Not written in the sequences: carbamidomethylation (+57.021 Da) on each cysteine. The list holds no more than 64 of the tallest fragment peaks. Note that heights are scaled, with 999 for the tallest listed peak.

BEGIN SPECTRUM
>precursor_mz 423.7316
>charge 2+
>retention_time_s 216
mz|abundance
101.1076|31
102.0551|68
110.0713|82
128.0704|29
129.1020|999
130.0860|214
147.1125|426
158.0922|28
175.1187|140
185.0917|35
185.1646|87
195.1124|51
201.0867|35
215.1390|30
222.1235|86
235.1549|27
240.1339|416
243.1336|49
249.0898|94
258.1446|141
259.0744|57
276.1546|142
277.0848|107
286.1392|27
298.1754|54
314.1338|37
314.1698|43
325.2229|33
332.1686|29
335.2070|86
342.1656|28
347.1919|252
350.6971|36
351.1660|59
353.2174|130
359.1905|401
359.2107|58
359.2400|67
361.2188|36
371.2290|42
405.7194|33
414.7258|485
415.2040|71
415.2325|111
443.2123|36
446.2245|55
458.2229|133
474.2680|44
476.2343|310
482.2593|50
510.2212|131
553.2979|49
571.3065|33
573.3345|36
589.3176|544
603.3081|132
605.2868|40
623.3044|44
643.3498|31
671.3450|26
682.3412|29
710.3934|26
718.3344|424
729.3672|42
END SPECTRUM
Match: EKIEAEK (prob. 99%)
Modifications: none
Molecular formula: C36H63N9O14
Monoisotopic mass: 845.4494 Da
Precursor error: -0.9 ppm
Explained intensity: 62%
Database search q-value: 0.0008
Source protein: UV excision repair protein RAD23 homolog A (RAD23A, P54725)
Position in protein: 30-36
Neutral mass: 845.449 Da
Peaks accounted for: y1-H2O at 129.1020, y5 at 589.3176, p-H2O 2+ at 414.7258, y1 at 147.1125, b2-H2O at 240.1339, y4 at 476.2343, y3 at 347.1919, y1-NH3 at 130.0860, y2 at 276.1546, b2 at 258.1446, y4-H2O at 458.2229, b3-H2O at 353.2174, a1 at 102.0551, y6 2+ at 359.2107, b4-H2O at 482.2593, int(IE) at 243.1336, b5-H2O at 553.2979, int(IEA) at 314.1698, b3 at 371.2290, int(IEAE) at 443.2123, y6-NH3 2+ at 350.6971, int(EA) at 201.0867, b5 at 571.3065, immonium K at 101.1076, int(IE-CO) at 215.1390, b6-H2O at 682.3412, b6-NH3 2+ at 342.1656
Probable co-eluting peptide: KDEDIAR (2+, m/z 423.72): y1 at 175.1187, y3 at 359.2400, y4 at 474.2680, y5 at 603.3081, y6 at 718.3344

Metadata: Organism(s): Homo sapiens. Protease: trypsin. Instrument and fragmentation method: Q Exactive, HCD.